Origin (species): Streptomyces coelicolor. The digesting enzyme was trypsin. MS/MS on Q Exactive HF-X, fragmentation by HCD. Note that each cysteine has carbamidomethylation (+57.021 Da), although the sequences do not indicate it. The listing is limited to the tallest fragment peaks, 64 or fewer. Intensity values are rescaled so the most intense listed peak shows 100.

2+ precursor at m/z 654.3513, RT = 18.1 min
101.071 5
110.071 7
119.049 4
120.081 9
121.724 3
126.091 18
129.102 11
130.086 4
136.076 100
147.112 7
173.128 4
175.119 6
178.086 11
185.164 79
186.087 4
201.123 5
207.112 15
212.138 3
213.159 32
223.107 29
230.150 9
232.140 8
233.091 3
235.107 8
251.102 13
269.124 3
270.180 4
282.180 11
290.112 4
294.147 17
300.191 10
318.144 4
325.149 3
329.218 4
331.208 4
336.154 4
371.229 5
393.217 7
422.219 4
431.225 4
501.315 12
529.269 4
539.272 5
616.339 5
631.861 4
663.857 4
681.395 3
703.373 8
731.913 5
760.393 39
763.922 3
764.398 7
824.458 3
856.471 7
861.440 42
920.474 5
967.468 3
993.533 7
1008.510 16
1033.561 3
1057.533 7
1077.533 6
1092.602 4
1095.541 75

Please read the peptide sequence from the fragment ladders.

For precursor m/z 654.3513 and charge 2+: neutral mass 1306.688 Da.

y series, C-terminal end first, starting from the mass of water plus a proton (19.018):
y1 175.119: +156.101 = R
y2 232.140: +57.021 = G
y3 331.208: +99.068 = V
y? 501.315: +170.107 = perhaps A + V, or G + L/I (order unknown)
y? 616.339: +115.024 = D
y? 703.373: +87.034 = S
y? 760.393: +57.020 = G
y? 861.440: +101.047 = T
y? 1008.510: +147.070 = F
y? 1095.541: +87.031 = S
From the last y ion to the intact peptide (MH+): 212.15 = perhaps L/I + V (order unknown)

The b series goes from the N-terminus, and its starting value is a proton (1.007):
b2 213.159: +212.152 = perhaps L/I + V (order unknown)
b3 300.191: +87.032 = S

Partial sequence: [gap 212.152]SFTGSD[gap 170.107]VGR.

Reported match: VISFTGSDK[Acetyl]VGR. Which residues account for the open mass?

VI accounts for the 212.152 gap (calc. 212.152).
K[Acetyl] accounts for the 170.107 gap (calc. 170.106).
Peptide mass: 1306.688 Da (calculated).

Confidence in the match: 99%
Peak identities: 185.164: a2, 1095.541: y10, 861.440: y8, 760.393: y7, 213.159: b2, 126.091: immonium K(ac)-NH3, 1008.510: y9, 207.112: SF-CO internal, 501.315: y4, 282.180: b3-H2O, 300.191: b3, 120.081: immonium F, 232.140: y2, 703.373: y6, 235.107: SF internal, 175.119: y1, 1077.533: y10-H2O, 201.123: IS internal, 539.272: y10-H2O++, 616.339: y5, 270.180: K[Acetyl]V internal, 422.219: y8-H2O++, 336.154: SFT internal, 431.225: y8++, 173.128: IS-CO internal, 318.144: SFT-H2O internal, 331.208: y3